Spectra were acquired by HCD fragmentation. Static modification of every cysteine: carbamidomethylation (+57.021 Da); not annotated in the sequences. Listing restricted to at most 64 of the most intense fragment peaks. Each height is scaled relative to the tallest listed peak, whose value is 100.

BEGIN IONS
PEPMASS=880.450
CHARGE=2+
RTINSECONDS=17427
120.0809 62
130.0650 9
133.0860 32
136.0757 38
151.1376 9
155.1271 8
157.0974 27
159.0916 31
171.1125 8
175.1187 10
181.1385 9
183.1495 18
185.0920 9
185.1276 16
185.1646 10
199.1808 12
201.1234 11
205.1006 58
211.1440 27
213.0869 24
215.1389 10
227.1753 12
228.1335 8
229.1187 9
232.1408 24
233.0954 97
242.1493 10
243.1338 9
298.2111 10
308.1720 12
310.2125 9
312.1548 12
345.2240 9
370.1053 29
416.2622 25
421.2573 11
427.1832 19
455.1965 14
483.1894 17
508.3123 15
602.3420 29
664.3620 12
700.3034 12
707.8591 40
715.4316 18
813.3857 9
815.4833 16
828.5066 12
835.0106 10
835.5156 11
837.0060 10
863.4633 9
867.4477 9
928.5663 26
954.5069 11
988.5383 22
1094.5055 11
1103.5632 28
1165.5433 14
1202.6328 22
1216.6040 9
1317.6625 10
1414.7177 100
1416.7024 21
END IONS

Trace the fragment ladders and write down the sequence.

The precursor appears at m/z 880.450 with charge 2+; its neutral mass is 1758.885 Da.

Series: y; read from: C-terminus; start: water plus a proton (19.018):
y1 175.1187: +156.1009 = R
y2 232.1408: +57.0221 = G
y3 345.2240: +113.0832 = L/I
y4 416.2622: +71.0382 = A
y5 602.3420: +186.0798 = W
y6 715.4316: +113.0896 = L/I
y7 828.5066: +113.0750 = L/I
y8 988.5383: +160.0317 = C(+57.02)
y9 1103.5632: +115.0249 = D
y10 1202.6328: +99.0696 = V
y11 1317.6625: +115.0297 = D
y12 1414.7177: +97.0552 = P
End of the y ladder to MH+: 345.18 = a stretch that the mass alone does not identify

These steps get as far as <345.18>PDVDCLLWALGR, leaving the gaps open. L is written for L/I.

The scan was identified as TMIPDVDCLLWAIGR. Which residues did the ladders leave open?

TMI weighs 345.172, for the gap of 345.18.
Peptide mass: 1758.880 Da (calculated).

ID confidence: confident
Explained peaks: 159.0916 imm(W) | 171.1125 internal IG | 175.1187 y_1+ | 183.1495 internal IP-CO | 185.0920 internal PD-CO | 185.1276 internal AI | 199.1808 internal LL-CO | 205.1006 a_2+ | 211.1440 internal IP | 213.0869 internal PD | 227.1753 internal LL | 232.1408 y_2+ | 233.0954 b_2+ | 242.1493 internal AIG | 312.1548 internal PDV | 345.2240 y_3+ | 416.2622 y_4+ | 427.1832 internal PDVD | 602.3420 y_5+ | 707.8591 y_12++ | 715.4316 y_6+ | 828.5066 y_7+ | 988.5383 y_8+ | 1103.5632 y_9+ | 1202.6328 y_10+ | 1317.6625 y_11+ | 1414.7177 y_12+